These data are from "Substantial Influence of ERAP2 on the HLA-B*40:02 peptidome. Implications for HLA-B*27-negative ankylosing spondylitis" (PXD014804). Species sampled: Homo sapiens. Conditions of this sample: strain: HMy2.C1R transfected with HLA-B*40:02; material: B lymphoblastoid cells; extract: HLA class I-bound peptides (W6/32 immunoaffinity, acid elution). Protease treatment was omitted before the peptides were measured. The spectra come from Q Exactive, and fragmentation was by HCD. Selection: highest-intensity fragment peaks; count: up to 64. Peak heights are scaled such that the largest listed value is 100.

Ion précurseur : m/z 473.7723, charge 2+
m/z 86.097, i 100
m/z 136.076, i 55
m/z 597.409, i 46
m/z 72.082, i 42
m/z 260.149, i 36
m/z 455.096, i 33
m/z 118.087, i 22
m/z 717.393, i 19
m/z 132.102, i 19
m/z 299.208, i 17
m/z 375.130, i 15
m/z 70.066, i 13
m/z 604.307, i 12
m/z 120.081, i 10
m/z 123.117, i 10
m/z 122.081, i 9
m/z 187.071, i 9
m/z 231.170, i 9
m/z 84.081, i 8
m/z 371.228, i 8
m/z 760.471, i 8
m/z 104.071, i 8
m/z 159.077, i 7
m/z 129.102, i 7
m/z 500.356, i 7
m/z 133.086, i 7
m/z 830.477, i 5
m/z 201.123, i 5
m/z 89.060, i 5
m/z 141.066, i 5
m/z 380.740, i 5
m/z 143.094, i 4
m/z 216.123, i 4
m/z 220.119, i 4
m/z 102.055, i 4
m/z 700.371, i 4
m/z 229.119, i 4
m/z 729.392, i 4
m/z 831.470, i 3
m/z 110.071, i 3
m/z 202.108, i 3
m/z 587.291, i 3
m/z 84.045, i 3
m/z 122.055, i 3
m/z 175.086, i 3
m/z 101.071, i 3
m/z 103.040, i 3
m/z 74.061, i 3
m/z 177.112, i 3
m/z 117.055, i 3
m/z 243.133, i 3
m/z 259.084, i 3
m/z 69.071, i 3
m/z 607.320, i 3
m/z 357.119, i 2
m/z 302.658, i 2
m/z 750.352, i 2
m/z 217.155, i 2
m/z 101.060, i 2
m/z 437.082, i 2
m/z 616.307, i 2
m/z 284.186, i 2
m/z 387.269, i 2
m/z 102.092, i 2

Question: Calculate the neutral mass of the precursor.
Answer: 945.530 Da [(m/z − 1.00728) × 2].

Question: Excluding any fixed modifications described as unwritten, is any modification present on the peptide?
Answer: No modification to report.

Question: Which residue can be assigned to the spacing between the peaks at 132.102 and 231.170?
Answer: The separation is 99.068, consistent with valine (V) at residue mass 99.068.

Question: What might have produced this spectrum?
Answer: ADYPLRVL
Posterior probability: 99%

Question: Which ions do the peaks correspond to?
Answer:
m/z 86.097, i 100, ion L/I immonium
m/z 136.076, i 55, ion Y immonium
m/z 597.409, i 46, ion y5
m/z 72.082, i 42, ion V immonium
m/z 260.149, i 36, ion unassigned
m/z 455.096, i 33, ion unassigned
m/z 118.087, i 22, ion unassigned
m/z 717.393, i 19, ion unassigned
m/z 132.102, i 19, ion y1
m/z 299.208, i 17, ion y5(2+)
m/z 375.130, i 15, ion unassigned
m/z 70.066, i 13, ion P immonium
m/z 604.307, i 12, ion unassigned
m/z 120.081, i 10, ion unassigned
m/z 123.117, i 10, ion unassigned
m/z 122.081, i 9, ion unassigned
m/z 187.071, i 9, ion b2
m/z 231.170, i 9, ion y2
m/z 84.081, i 8, ion unassigned
m/z 371.228, i 8, ion unassigned
m/z 760.471, i 8, ion y6
m/z 104.071, i 8, ion unassigned
m/z 159.077, i 7, ion a2
m/z 129.102, i 7, ion unassigned
m/z 500.356, i 7, ion y4
m/z 133.086, i 7, ion unassigned
m/z 830.477, i 5, ion unassigned
m/z 201.123, i 5, ion unassigned
m/z 89.060, i 5, ion unassigned
m/z 141.066, i 5, ion unassigned
m/z 380.740, i 5, ion y6(2+)
m/z 143.094, i 4, ion unassigned
m/z 216.123, i 4, ion unassigned
m/z 220.119, i 4, ion unassigned
m/z 102.055, i 4, ion unassigned
m/z 700.371, i 4, ion unassigned
m/z 229.119, i 4, ion unassigned
m/z 729.392, i 4, ion unassigned
m/z 831.470, i 3, ion unassigned
m/z 110.071, i 3, ion unassigned
m/z 202.108, i 3, ion unassigned
m/z 587.291, i 3, ion unassigned
m/z 84.045, i 3, ion unassigned
m/z 122.055, i 3, ion unassigned
m/z 175.086, i 3, ion unassigned
m/z 101.071, i 3, ion unassigned
m/z 103.040, i 3, ion unassigned
m/z 74.061, i 3, ion unassigned
m/z 177.112, i 3, ion unassigned
m/z 117.055, i 3, ion unassigned
m/z 243.133, i 3, ion unassigned
m/z 259.084, i 3, ion unassigned
m/z 69.071, i 3, ion unassigned
m/z 607.320, i 3, ion unassigned
m/z 357.119, i 2, ion unassigned
m/z 302.658, i 2, ion unassigned
m/z 750.352, i 2, ion unassigned
m/z 217.155, i 2, ion unassigned
m/z 101.060, i 2, ion unassigned
m/z 437.082, i 2, ion unassigned
m/z 616.307, i 2, ion unassigned
m/z 284.186, i 2, ion unassigned
m/z 387.269, i 2, ion y3
m/z 102.092, i 2, ion unassigned

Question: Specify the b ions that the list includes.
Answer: b2.